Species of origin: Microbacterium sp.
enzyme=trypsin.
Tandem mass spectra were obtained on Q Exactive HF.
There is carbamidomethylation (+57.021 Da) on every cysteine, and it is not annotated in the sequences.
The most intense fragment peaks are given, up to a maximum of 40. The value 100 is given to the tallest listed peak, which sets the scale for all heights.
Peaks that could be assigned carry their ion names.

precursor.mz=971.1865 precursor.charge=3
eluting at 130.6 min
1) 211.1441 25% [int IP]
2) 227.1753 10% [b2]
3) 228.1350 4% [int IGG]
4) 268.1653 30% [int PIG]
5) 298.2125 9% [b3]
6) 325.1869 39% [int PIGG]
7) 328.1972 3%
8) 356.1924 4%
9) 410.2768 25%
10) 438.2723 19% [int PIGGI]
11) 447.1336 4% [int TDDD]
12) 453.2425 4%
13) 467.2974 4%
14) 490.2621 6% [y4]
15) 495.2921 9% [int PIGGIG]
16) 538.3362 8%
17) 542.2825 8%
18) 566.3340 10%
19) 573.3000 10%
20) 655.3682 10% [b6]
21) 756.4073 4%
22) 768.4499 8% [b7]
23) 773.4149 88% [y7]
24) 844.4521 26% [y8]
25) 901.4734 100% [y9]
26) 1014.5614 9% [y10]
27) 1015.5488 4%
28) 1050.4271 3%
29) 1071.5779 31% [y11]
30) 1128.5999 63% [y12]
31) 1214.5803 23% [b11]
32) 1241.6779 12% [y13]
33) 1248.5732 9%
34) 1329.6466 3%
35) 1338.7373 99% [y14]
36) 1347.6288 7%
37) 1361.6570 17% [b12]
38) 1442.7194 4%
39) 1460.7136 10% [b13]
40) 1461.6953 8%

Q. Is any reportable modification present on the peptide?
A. None.

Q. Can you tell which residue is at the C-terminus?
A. It is arginine (R).

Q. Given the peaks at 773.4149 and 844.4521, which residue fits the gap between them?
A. The two peaks differ by 71.0372; this matches alanine (A), residue mass 71.0371.

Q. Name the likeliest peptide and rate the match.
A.
- LLALDELTDDDFVIPIGGIGAPSVSVER	very high, 99%

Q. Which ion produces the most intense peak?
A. m/z 901.4734 is labelled y9, which refers to the last 9 residues (GAPSVSVER), charge 1+.

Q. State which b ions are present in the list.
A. b2, b3, b6, b7, b11, b12 and b13.

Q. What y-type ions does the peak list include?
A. y4, y7, y8, y9, y10, y11, y12, y13 and y14.